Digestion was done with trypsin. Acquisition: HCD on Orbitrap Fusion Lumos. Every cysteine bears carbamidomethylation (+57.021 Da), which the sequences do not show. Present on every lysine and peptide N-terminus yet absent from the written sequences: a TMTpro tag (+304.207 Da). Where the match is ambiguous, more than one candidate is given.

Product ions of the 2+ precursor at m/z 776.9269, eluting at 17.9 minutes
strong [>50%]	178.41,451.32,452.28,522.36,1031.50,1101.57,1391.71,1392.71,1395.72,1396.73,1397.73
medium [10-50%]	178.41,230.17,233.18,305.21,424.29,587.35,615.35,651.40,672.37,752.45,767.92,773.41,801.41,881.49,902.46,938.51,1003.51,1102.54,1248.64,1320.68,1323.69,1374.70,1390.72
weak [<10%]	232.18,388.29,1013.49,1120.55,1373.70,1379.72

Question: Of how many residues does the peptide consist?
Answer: Number of residues: 8.

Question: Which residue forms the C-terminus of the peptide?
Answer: Lysine (K).

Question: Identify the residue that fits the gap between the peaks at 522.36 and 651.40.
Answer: Subtraction gives 129.04, which matches the residue mass of glutamate (E) (129.04).

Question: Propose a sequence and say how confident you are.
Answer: FYGETEAK (firm)

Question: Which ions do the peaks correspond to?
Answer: intact tag at 305.21; a1 at 424.29; y1 at 451.32; b1 at 452.28; y2 at 522.36; a2 at 587.35; b2 at 615.35; y3 at 651.40; b3 at 672.37; y4 at 752.45; p-H2O^2+ at 767.92; a4 at 773.41; b4 at 801.41; y5 at 881.49; b5 at 902.46; y6 at 938.51; a6 at 1003.51; b6-H2O at 1013.49; b6 at 1031.50; y7 at 1101.57; b7 at 1102.54

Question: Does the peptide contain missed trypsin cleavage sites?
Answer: None present.

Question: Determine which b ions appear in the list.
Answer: b1, b2, b3, b4, b5, b6 and b7.